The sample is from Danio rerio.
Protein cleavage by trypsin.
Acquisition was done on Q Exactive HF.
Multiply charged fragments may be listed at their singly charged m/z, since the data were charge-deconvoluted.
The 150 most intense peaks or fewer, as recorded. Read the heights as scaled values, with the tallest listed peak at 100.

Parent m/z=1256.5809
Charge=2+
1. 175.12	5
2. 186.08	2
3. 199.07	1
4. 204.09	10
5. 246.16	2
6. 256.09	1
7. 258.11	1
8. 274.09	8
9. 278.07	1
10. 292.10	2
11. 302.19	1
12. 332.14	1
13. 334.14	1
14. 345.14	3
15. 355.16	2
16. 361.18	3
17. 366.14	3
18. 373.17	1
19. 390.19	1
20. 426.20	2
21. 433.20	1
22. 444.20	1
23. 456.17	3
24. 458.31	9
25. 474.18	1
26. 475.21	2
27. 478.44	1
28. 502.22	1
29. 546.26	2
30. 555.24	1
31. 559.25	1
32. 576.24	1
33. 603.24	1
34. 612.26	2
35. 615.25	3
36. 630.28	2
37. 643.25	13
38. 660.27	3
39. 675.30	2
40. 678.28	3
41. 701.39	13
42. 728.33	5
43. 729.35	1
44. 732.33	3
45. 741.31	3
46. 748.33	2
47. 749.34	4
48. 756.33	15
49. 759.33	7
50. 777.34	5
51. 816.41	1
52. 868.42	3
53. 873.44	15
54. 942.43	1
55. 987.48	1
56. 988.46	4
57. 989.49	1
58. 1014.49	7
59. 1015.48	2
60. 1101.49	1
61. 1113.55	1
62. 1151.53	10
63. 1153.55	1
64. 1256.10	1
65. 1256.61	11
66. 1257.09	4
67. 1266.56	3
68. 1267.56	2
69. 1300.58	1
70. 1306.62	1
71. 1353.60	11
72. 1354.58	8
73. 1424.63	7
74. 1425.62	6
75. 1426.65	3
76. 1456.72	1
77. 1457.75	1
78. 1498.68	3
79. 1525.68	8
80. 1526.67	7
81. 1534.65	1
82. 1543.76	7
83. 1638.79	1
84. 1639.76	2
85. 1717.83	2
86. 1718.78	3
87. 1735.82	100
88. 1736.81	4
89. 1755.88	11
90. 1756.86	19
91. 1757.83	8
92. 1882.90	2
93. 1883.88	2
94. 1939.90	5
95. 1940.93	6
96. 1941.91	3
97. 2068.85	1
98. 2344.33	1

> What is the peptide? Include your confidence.
VGSEAEGFPLTASDYDGDAGDALVR (prob. 99%)

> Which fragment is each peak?
m/z 175.12: y1
m/z 458.31: y4
m/z 701.39: y7
m/z 816.41: y8
m/z 873.44: y9
m/z 988.46: y10
m/z 1151.53: y11
m/z 1266.56: y12
m/z 1353.60: y13
m/z 1424.63: y14
m/z 1525.68: y15
m/z 1638.79: y16
m/z 1735.82: y17
m/z 868.42: y17^2
m/z 1882.90: y18
m/z 1939.90: y19
m/z 373.17: b4
m/z 444.20: b5
m/z 630.28: b7
m/z 777.34: b8
m/z 987.48: b10
m/z 1717.83: y17-H2O
m/z 1718.78: y17-NH3
m/z 355.16: b4-H2O
m/z 426.20: b5-H2O
m/z 555.24: b6-H2O
m/z 612.26: b7-H2O
m/z 759.33: b8-H2O
m/z 258.11: internal-AEG
m/z 334.14: internal-EGF
m/z 345.14: internal-GSEA
m/z 1526.67: y15 M+1
m/z 1736.81: y17 M+1

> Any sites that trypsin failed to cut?
No missed sites.